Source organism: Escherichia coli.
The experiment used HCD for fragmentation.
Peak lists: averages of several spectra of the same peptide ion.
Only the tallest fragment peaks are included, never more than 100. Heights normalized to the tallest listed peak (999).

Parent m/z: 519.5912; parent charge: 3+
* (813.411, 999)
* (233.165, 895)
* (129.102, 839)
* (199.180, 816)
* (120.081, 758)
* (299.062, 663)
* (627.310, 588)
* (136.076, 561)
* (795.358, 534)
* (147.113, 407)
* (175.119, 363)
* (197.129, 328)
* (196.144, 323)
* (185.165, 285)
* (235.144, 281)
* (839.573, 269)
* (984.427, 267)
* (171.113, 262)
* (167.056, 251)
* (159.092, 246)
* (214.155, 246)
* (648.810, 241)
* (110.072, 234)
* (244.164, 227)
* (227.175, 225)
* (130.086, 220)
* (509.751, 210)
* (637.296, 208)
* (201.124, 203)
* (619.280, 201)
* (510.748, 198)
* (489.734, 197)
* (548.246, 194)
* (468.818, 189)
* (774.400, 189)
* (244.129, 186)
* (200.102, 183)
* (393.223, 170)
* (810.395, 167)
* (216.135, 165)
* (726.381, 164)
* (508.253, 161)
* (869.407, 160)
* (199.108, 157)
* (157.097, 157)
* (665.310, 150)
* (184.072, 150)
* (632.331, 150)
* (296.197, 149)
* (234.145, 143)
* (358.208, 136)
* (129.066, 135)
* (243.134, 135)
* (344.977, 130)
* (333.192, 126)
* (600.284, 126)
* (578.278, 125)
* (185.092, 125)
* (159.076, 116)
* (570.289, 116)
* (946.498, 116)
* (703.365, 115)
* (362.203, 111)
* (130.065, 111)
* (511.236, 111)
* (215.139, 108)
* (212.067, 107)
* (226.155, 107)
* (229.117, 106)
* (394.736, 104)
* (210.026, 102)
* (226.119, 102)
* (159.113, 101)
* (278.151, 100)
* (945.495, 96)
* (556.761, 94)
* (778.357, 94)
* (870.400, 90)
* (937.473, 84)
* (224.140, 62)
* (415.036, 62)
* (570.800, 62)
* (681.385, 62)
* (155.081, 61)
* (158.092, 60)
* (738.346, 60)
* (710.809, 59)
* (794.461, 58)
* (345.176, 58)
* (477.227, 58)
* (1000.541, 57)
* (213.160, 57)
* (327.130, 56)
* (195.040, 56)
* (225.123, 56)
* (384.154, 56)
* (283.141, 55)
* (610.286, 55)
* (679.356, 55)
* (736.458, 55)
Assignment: FIPSKDGFSTDQSK (confident, 99%)
Modified residues: none
Molecular formula: C69H105N17O24
Calculated mass: 1555.7518 Da
Species: Escherichia coli
Order not shown by the fragments: F1-I2, G7-F8
Fragment assignments:
mz,ion
147.11,y(1)
234.15,y(2)
362.20,y(3)
477.23,y(4)
578.28,y(5)
665.31,y(6)
869.41,y(8)
984.43,y(9)
556.76,y(10)^2
600.28,y(11)^2
648.81,y(12)^2
358.21,b(3)
129.10,y(1)-H2O
130.09,y(1)-NH3
216.14,y(2)-H2O
345.18,y(3)-NH3
795.36,y(7)-NH3
548.25,y(10)-NH3^2
233.17,a(2)
120.08,imm(F)
870.40,y(8) iso1